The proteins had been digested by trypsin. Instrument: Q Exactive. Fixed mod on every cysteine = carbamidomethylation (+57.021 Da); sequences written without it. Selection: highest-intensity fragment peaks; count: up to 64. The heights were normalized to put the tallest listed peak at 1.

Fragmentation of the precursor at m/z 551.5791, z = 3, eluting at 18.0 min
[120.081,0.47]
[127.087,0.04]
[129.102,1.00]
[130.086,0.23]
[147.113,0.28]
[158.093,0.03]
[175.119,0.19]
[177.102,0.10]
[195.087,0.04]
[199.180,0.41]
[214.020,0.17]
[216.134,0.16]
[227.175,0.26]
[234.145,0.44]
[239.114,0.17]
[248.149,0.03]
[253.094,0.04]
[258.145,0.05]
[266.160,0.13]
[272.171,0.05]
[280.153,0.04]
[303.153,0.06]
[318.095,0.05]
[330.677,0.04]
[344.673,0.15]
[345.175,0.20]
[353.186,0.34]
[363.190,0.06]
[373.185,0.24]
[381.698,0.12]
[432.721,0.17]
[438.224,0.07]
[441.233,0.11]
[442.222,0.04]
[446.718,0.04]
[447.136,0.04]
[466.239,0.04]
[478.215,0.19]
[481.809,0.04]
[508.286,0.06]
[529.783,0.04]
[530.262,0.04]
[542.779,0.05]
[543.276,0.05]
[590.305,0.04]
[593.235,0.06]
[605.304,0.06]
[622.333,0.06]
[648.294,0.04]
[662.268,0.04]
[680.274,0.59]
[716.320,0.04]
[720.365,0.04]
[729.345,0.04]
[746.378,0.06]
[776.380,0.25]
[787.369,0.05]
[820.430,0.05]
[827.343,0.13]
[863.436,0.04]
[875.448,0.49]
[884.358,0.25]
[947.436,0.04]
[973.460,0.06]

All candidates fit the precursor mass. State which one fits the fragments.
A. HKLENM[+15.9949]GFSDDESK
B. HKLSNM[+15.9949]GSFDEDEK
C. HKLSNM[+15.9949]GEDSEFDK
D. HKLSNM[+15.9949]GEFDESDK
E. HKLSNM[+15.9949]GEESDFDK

A fits best.

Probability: 99%
Fragment annotation:
  147.113 y1+ +K
  234.145 y2+ +S
  363.190 y3+ +E
  478.215 y4+ +D
  593.235 y5+ +D
  680.274 y6+ +S
  827.343 y7+ +F
  884.358 y8+ +G
  266.160 b2+ +HK
  508.286 b4+ +LE
  622.333 b5+ +N
  973.460 b8+ +M[+15.9949]GF
  129.102 y1-H2O+
  130.086 y1-NH3+
  216.134 y2-H2O+
  345.175 y3-H2O+
  662.268 y6-H2O+
  248.149 b2-H2O+
  605.304 b5-NH3+
  303.153 b5-NH3++
  318.095 SDD internal
  447.136 SDDE internal
  120.081 immonium F